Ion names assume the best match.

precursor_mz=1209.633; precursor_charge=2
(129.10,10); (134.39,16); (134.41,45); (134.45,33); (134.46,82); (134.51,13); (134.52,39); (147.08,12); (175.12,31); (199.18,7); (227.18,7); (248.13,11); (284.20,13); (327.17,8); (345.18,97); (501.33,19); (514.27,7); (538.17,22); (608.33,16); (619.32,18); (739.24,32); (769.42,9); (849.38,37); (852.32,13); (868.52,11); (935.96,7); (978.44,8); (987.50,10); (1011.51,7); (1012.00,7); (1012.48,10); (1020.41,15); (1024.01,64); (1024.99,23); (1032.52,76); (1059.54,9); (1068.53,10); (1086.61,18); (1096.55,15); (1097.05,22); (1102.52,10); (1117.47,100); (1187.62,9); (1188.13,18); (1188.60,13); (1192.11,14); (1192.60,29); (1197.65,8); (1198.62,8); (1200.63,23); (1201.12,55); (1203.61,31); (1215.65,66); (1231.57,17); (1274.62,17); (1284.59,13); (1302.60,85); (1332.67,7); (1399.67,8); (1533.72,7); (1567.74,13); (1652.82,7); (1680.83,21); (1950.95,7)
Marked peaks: y(1) 175.12, a(2) 199.18, b(2) 227.18, b(3) 284.20, y(4) 501.33, internal PPGYV 514.27, y(11)²⁺ 608.33, b(8) 769.42, y(19)-NH3²⁺ 1024.01, y(19)²⁺ 1032.52, y(10) 1086.61, y(21)²⁺ 1096.55, y(21)²⁺ M+1 1097.05, y(11)-H2O 1197.65, y(11)-NH3 1198.62, prec-H2O²⁺ 1200.63, prec-NH3²⁺ 1201.12, b(12) 1203.61, y(11) 1215.65, b(13) 1332.67, y(14)-NH3 1533.72
Peptide: LIGAPPGYVGYDEGGQLTEAVRR
Certainty: 90%
PTMs: none
Elemental formula: C107H168N30O34
Theoretical neutral mass: 2417.2339 Da
Explained intensity: 34%
Cleavages seen: 8 of 22
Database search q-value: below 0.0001
Protein's organism: Nitratidesulfovibrio vulgaris
Observed mass: 2417.251 Da

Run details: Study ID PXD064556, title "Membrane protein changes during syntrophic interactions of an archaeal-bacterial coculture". Species in the dataset: Nitratidesulfovibrio vulgaris str. Hildenborough and Methanococcus maripaludis S2. Conditions of this sample: material: whole cells; medium: CCMA medium, anaerobic, 37 °C; time: stationary phase. Digest: trypsin. Run on Orbitrap Exploris 480, fragmented with HCD.